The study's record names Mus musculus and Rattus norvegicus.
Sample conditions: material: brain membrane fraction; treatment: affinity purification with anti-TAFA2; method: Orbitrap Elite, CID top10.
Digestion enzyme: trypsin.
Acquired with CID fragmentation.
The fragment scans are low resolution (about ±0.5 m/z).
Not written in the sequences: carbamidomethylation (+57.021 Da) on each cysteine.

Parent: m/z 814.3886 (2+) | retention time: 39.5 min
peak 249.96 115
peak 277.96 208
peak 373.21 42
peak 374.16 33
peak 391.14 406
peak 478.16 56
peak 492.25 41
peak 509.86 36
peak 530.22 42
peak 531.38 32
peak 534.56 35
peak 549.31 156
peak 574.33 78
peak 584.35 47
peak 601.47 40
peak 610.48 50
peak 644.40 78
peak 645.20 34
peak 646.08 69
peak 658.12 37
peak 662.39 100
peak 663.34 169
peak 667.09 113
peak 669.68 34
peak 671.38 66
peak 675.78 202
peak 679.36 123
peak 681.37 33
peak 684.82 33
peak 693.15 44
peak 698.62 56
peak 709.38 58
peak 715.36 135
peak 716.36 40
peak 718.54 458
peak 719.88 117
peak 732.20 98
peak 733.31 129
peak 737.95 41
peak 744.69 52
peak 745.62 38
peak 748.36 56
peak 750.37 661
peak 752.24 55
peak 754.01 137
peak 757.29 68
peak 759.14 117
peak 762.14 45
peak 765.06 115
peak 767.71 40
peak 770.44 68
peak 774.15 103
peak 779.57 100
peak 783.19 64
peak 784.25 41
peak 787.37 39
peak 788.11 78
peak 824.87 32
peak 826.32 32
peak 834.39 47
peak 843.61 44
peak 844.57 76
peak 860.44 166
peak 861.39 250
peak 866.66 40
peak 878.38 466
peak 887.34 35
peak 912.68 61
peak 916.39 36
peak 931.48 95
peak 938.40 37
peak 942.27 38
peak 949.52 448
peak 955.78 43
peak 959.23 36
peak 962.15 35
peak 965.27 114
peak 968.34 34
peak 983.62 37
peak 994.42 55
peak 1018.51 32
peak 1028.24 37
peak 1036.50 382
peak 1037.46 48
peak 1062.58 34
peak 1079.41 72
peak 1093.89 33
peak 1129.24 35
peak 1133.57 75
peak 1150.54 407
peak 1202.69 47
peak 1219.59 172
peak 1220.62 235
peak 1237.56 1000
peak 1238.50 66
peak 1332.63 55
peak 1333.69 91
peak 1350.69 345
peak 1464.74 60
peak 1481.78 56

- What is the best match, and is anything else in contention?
  NYISNSAQSNGTLMK
Reliability: 99%

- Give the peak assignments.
  492.25 y(4), 549.31 y(5), 663.34 y(6), 750.37 y(7), 949.52 y(9), 1036.50 y(10), 1150.54 y(11), 1237.56 y(12), 1350.69 y(13), 675.78 y(13)++, 478.16 b(4), 679.36 b(6), 1079.41 b(10), 1481.78 b(14), 931.48 y(9)-H2O, 1018.51 y(10)-H2O, 1133.57 y(11)-NH3, 574.33 b(5)-H2O, 662.39 b(6)-NH3, 277.96 b(2) or y(2), 391.14 y(3) or b(3), 733.31 b(7)-NH3 or y(7)-NH3, 860.44 y(8)-H2O or b(8)-H2O, 861.39 b(8)-NH3 or y(8)-NH3, 878.38 y(8) or b(8), 1219.59 y(12)-H2O or b(12)-H2O, 1220.62 y(12)-NH3 or b(12)-NH3, 1333.69 b(13)-NH3 or y(13)-NH3, 1037.46 y(10) isotope, 1238.50 y(12) isotope

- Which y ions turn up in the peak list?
  y4, y5, y6, y7, y9, y10, y11, y12 and y13.

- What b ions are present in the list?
  b4, b6, b10 and b14.

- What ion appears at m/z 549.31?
  The m/z 549.31 peak is y(5), meaning the last 5 residues (GTLMK), charge 1+.